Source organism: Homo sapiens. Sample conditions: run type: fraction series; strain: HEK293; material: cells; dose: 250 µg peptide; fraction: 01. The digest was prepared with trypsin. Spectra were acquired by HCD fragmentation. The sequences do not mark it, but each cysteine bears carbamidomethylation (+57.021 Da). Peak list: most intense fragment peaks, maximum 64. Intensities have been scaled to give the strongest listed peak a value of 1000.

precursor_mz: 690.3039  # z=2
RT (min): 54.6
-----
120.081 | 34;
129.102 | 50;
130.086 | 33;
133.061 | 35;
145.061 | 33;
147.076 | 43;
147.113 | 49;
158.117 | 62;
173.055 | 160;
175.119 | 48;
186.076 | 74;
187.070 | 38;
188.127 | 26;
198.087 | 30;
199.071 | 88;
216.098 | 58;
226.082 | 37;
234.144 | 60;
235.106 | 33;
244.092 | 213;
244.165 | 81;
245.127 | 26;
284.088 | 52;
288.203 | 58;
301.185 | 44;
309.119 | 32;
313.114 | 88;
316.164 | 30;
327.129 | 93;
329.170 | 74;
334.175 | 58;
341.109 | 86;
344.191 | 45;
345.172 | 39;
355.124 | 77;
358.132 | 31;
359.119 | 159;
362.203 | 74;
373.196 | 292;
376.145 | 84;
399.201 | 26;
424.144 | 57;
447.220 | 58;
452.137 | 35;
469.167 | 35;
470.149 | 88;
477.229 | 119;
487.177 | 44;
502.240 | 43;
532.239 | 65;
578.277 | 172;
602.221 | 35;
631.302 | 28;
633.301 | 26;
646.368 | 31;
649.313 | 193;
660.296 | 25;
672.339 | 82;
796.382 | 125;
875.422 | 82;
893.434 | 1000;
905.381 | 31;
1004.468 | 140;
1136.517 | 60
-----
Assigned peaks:
893.43  y8
244.09  b3
649.31  y6
578.28  y5
173.06  b2
359.12  b4
1004.47  y9-NH3
796.38  y7
477.23  y4
470.15  b5-NH3
341.11  b4-H2O
875.42  y8-H2O
362.20  y3
532.24  int. PFATD
234.14  y2
1136.52  y10
216.10  a3
447.22  y8^2
129.10  y1-H2O
147.11  y1
344.19  y3-H2O
487.18  b5
502.24  y9-H2O^2
345.17  y3-NH3
187.07  int. AD
226.08  b3-H2O
469.17  b5-H2O
120.08  imm. F
145.06  a2
130.09  y1-NH3
316.16  int. PFA
631.30  y6-H2O
245.13  int. PF
660.30  int. PFATDQ
Putative peptide: N(+0.98)GADQPFATDQSK, 99%
Modified residues: deamidation on N1; Precursor mass error: -5.0 ppm; Protein match: Oxysterol-binding protein-related protein 11 (OSBPL11, Q9BXB4); Neutral mass: 1378.593 Da